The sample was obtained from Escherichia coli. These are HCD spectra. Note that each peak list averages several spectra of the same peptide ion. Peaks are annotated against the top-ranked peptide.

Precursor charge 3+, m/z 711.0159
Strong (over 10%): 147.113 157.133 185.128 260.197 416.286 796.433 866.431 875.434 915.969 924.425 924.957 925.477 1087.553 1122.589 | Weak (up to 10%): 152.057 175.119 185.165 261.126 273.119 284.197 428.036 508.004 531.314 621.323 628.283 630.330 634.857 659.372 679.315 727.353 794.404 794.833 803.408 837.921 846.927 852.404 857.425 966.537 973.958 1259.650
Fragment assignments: 147.11 = y_1 | 260.20 = y_2 | 416.29 = y_4 | 531.31 = y_5 | 659.37 = y_6 | 796.43 = y_7 | 966.54 = y_9 | 679.32 = y_12 2+ | 852.40 = y_16 2+ | 924.43 = y_18 2+ | 973.96 = y_19 2+ | 185.13 = b_2 | 284.20 = b_3 | 1122.59 = y_11-H3PO4 | 1259.65 = y_12-H3PO4 | 630.33 = y_12-H3PO4 2+ | 803.41 = y_16-H3PO4 2+ | 846.93 = y_17-H3PO4 2+ | 875.43 = y_18-H3PO4 2+ | 157.13 = a_2 | 273.12 = internal-GSGA
Interpretation: AIVGSGAFAHS[Phospho]SGIHQDGVLK
Probability correct: 0.50
Next best: AIVGSGAFAHSS[Phospho]GIHQDGVLK 0.50
Positional isomers that this scan does not fully resolve.
Protein match: 2-isopropylmalate synthase (leuA, P09151) | Location: 286-306